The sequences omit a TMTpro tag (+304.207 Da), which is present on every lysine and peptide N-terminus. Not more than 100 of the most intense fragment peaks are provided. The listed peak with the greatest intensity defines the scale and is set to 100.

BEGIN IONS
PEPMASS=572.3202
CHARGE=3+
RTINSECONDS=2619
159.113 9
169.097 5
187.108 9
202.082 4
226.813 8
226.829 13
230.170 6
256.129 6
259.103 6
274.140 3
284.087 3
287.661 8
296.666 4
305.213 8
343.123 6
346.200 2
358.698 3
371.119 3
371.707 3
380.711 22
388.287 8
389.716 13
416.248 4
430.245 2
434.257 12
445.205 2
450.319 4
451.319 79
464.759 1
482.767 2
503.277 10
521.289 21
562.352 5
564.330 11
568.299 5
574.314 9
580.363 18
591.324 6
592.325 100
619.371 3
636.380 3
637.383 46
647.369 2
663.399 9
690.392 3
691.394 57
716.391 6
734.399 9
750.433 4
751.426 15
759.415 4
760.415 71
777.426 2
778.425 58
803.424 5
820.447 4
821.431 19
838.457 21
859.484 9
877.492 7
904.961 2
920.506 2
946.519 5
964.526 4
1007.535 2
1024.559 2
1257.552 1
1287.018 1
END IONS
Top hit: ESAVSVSNGQ[Deamidated]K (0.99)
Modifications: deamidation on Q10; Calculated mass: 1713.9394 Da; Explained intensity: 81%; Bond coverage: 10 of 10; Protein: Serine protease, subtilase family (Bd2269, Q6MKV8); Protein positions: 345-355; Observed mass: 1713.939 Da; Order not fixed by the main ion series: none
Peak annotations: 592.325 is b_3; 451.319 is y_1; 760.415 is b_5-H2O; 778.425 is b_5; 691.394 is b_4; 637.383 is y_3; 521.289 is b_2; 838.457 is y_5; 821.431 is y_5-NH3; 580.363 is y_2; 751.426 is y_4; 434.257 is b_1; 564.330 is a_3; 503.277 is b_2-H2O; 734.399 is y_4-NH3; 859.484 is b_6-H2O; 159.113 is internal VS-CO; 187.108 is internal VS; 574.314 is b_3-H2O; 663.399 is a_4; 305.213 is tag ion; 877.492 is b_6; 256.129 is internal SVS-H2O; 259.103 is internal SNG; 562.352 is y_2-H2O; 946.519 is b_7-H2O; 169.097 is internal VS-H2O; 202.082 is internal SN; 750.433 is a_5; 820.447 is y_5-H2O; 964.526 is b_7; 274.140 is internal SVS; 619.371 is y_3-H2O; 1007.535 is y_7-NH3; 920.506 is y_6-NH3; 1024.559 is y_7

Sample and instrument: Proteolytic enzyme: trypsin. Data acquired on Orbitrap Fusion Lumos.